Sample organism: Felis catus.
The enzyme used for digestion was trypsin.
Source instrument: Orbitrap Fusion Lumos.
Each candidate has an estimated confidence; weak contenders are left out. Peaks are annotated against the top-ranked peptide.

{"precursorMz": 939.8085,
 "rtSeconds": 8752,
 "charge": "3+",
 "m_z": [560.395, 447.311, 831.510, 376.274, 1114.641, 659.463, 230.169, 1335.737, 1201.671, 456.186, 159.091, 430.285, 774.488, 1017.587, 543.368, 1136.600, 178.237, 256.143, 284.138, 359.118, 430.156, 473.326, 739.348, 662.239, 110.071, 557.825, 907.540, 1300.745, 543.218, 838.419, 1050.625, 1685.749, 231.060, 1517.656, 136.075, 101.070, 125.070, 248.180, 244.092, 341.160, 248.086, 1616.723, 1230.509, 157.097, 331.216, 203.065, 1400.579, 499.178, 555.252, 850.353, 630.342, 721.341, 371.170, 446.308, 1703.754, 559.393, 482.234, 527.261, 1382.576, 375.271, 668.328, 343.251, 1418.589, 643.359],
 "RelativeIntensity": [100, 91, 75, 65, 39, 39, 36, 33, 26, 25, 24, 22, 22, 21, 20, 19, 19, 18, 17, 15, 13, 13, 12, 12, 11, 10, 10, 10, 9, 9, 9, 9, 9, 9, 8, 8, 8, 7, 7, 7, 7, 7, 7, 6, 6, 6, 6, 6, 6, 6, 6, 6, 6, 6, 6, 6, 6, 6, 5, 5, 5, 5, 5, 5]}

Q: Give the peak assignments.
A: 376.274 [y1 +K[TMT6plex]], 447.311 [y2 +A], 560.395 [y3 +L], 659.463 [y4 +V], 774.488 [y5 +D], 831.510 [y6 +G], 1017.587 [y7 +W], 1114.641 [y8 +P], 557.825 [y8 2+], 1201.671 [y9 +S], 1300.745 [y10 +V], 231.060 [b2 +DD], 359.118 [b3 +Q], 430.156 [b4 +A], 850.353 [b8], 1230.509 [b11 +WGH], 1418.589 [b13 +ST], 1517.656 [b14 +V], 1616.723 [b15 +V], 1703.754 [b16 +S], 430.285 [y2-NH3], 543.368 [y3-NH3], 499.178 [b5-H2O], 662.239 [b6-H2O], 1400.579 [b13-H2O], 1685.749 [b16-H2O], 203.065 [a2], 244.092 [internal DQ], 256.143 [internal PW-CO], 284.138 [internal PW], 341.160 [internal PWG], 371.170 [internal SPW], 456.186 [internal PWGD], 555.252 [internal PWGDV], 101.070 [immonium Q], 110.071 [immonium H], 136.075 [immonium Y], 159.091 [immonium W], 230.169 [intact tag]

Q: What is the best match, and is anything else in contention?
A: DDQASYVAWGHSTVVSPWGDVLAK[TMT6plex] (0.99)